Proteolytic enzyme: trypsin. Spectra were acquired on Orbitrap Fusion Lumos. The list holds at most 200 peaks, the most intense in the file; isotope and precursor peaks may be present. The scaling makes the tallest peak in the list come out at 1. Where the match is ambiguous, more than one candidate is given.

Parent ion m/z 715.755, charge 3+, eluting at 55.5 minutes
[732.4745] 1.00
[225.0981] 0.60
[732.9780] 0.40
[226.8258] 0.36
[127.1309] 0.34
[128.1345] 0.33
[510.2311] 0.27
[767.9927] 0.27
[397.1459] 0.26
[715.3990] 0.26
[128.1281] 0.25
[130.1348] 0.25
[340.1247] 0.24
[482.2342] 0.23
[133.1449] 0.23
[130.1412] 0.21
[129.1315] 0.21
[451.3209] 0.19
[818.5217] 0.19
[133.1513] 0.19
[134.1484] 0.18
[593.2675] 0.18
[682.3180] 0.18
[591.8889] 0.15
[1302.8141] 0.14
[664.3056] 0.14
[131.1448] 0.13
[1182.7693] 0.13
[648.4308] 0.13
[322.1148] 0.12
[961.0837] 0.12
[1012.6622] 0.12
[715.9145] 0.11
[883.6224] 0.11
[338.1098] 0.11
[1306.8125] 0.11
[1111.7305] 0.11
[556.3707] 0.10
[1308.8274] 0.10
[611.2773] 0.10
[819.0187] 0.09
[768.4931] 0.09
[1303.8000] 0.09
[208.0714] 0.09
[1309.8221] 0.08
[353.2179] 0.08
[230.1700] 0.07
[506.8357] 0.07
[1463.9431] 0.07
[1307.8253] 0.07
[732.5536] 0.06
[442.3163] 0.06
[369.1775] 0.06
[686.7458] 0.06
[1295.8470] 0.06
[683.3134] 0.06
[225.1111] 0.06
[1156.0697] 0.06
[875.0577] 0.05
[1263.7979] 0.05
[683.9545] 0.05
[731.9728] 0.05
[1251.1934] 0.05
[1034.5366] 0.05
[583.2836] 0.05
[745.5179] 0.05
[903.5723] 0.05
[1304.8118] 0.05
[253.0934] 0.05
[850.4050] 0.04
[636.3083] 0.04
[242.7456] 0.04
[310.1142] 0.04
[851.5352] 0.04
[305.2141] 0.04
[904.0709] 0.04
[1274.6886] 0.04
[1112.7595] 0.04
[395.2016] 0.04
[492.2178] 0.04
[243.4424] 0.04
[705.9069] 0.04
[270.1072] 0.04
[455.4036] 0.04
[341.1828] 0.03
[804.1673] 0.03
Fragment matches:
| m/z | ion |
|---|---|
| 127.13 | reporter |
| 128.13 | reporter |
| 128.13 | reporter |
| 129.13 | reporter |
| 130.13 | reporter |
| 130.14 | reporter |
| 131.14 | reporter |
| 133.14 | reporter |
| 133.15 | reporter |
| 134.15 | reporter |
| 225.10 | b2 |
| 253.09 | int(HD) |
| 305.21 | tag ion |
| 310.11 | int(HDG) |
| 322.11 | b3-H2O |
| 340.12 | b3 |
| 341.18 | int(TAPA) |
| 353.22 | int(APAI) |
| 397.15 | b4 |
| 442.32 | y2^2 |
| 451.32 | y1 |
| 482.23 | a5 |
| 492.22 | b5-H2O |
| 506.84 | y3^2 |
| 510.23 | b5 |
| 556.37 | y4^2 |
| 583.28 | a6 |
| 591.89 | y5^2 |
| 593.27 | b6-H2O |
| 611.28 | b6 |
| 648.43 | y6^2 |
| 664.31 | b7-H2O |
| 682.32 | b7 |
| 683.95 | y7^2 |
| 686.75 | y14^3 |
| 732.47 | y8^2 |
| 732.98 | y8^2+i |
| 767.99 | y9^2 |
| 768.49 | y9^2+i |
| 818.52 | y10^2 |
| 819.02 | y10^2+i |
| 850.41 | b9 |
| 875.06 | y11^2 |
| 883.62 | y2 |
| 903.57 | y12^2 |
| 904.07 | y12^2+i |
| 961.08 | y13^2 |
| 1012.66 | y3 |
| 1111.73 | y4 |
| 1182.77 | y5 |
| 1295.85 | y6 |
| 1463.94 | y8 |
Suggested sequence: SHDGLTAPAIAVEK[TMTpro]K[TMTpro] - confident, 99%
PTMs: a TMTpro tag on K14 and a TMTpro tag on K15; Chemical formula: C83[13C]14H163N21[15N]4O28; Monoisotopic mass: 2144.2450 Da; Matched intensity: 77%; Backbone bonds with an ion: 14 of 14